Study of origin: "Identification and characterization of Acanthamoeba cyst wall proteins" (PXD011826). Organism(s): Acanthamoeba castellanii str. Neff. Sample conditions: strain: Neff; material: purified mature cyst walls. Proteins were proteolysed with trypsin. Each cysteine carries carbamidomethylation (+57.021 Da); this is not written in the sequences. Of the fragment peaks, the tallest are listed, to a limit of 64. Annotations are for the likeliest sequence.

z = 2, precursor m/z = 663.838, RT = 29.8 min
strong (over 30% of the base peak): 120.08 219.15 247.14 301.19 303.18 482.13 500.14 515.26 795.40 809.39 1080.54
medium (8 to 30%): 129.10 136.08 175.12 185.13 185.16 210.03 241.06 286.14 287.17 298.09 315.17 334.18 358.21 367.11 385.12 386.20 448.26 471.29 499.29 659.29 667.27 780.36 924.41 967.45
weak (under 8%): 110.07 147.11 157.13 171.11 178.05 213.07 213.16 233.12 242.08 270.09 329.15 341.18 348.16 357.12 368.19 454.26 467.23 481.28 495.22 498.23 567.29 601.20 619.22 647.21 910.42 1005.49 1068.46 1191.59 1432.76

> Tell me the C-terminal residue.
Lysine, symbol K.

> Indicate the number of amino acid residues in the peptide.
The peptide is 12 residues long.

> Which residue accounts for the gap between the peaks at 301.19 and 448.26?
The residue matching the gap of 147.07 is phenylalanine (F), residue mass 147.07.

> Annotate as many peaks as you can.
219.15: a2; 795.40: y7; 120.08: immonium F; 301.19: y3; 247.14: b2; 1080.54: y10; 967.45: y9; 136.08: immonium Y; 448.26: y4; 129.10: y1-H2O; 286.14: int IGD; 147.11: y1; 495.22: int PSYF; 348.16: int PSY

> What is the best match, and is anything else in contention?
FVIGDPSYFPGK [confident]